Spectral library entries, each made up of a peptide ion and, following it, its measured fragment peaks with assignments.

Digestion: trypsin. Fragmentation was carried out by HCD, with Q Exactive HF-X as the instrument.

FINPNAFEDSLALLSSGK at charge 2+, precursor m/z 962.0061
120.08	81	F immonium
129.10	9	y1-H2O
147.11	9	y1
184.11	7	int NP-CO
187.15	9	?
201.13	8	int SL
204.14	12	y2
212.11	38	int NP
215.14	11	?
228.14	11	int IN
233.17	100	a2
261.16	71	b2
283.14	31	int PNA
291.17	20	y3
300.93	15	?
309.12	11	?
375.21	49	b3
378.20	53	y4
380.16	10	?
397.19	15	int NPNA
430.21	11	int PNAF
491.29	36	y5
604.37	20	y6
657.35	8	b6
674.29	8	int PNAFED
675.41	22	y7
766.40	9	y15-NH3++
774.91	55	y15++
823.43	11	?
831.93	10	y16++
832.43	13	y16++ isotope
875.53	16	y9
990.56	27	y10
1119.60	36	y11
1266.68	44	y12
1337.71	30	y13
1451.77	9	y14
1452.76	10	?
1548.81	47	y15
1663.84	7	?
Chance of being right: 99%

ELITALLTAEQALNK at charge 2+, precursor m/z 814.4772
120.08	62	?
129.10	26	y1-H2O
147.11	27	y1
175.12	18	?
185.13	15	int AL
197.13	23	?
199.18	18	?
202.08	26	?
215.14	79	a2
243.14	96	b2
261.16	31	y2
267.15	15	?
268.17	15	int ITA-H2O
286.18	18	int ITA
295.15	21	?
300.94	35	?
356.22	27	b3
374.24	15	y3
397.22	28	?
409.19	34	?
415.23	24	int LTAE
421.25	22	?
439.26	24	b4-H2O
445.28	30	y4
492.29	27	?
510.30	42	b5-H2O
528.31	47	b5
573.34	15	y5
623.38	16	b6-H2O
641.40	28	b6
702.39	28	y6
773.42	41	y7
874.47	100	y8
892.46	17	?
987.56	99	y9
1007.49	39	?
1100.64	68	y10
1120.58	43	?
1171.68	40	y11
1272.73	53	y12
Chance of being right: 99%